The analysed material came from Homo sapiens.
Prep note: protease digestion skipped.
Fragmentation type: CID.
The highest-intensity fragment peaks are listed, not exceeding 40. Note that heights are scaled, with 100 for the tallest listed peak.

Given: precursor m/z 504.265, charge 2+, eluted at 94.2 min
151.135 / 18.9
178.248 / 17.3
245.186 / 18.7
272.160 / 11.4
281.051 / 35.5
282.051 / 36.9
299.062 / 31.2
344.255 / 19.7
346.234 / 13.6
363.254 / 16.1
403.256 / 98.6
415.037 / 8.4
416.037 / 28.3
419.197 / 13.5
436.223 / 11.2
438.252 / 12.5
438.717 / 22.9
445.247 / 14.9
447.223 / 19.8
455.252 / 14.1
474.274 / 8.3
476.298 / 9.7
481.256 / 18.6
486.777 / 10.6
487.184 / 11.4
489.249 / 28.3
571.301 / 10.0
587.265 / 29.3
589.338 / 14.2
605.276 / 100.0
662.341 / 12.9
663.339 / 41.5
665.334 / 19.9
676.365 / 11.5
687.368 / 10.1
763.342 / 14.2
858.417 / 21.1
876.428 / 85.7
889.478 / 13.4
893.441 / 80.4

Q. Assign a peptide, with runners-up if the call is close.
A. SLMSWSAIL (secure, 99%)

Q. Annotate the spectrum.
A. y2 at 245.19, y4 at 403.26, y5 at 589.34, y6 at 676.37, b4 at 419.20, b5 at 605.28, b7 at 763.34, b8 at 876.43, b5-H2O at 587.27, b8-H2O at 858.42, SAI internal at 272.16

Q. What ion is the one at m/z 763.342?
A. You are looking at b7 at m/z 763.342, which corresponds to the first 7 residues (SLMSWSA), charge 1+.

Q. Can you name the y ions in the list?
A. y2, y4, y5 and y6.